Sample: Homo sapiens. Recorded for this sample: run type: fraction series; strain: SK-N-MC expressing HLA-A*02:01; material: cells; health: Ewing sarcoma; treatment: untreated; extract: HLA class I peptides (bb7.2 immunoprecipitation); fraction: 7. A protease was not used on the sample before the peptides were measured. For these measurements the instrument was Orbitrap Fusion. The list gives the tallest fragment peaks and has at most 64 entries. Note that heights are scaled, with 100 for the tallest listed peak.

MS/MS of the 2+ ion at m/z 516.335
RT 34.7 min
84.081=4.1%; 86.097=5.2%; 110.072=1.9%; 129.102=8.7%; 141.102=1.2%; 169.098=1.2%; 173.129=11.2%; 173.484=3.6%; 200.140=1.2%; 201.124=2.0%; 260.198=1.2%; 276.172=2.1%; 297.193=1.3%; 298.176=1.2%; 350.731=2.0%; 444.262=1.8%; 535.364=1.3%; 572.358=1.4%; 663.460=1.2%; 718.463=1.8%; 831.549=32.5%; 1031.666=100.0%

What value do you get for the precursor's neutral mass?
By the relation M = (m/z − 1.00728) × 2, M is 1030.655 Da.

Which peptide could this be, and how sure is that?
{"SLPAKFKKL": 0.99}

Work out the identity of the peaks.
84.081 immonium K-NH3 | 86.097 immonium L/I | 173.129 a2 | 201.124 b2 | 260.198 y2 | 297.193 internal PAK | 298.176 b3 | 444.262 internal PAKF | 535.364 y4 | 572.358 internal PAKFK | 663.460 y5 | 831.549 y7 | 1031.666 precursor

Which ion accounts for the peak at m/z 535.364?
Ion y4 is the peak at m/z 535.364: the last 4 residues (FKKL), charge 1+.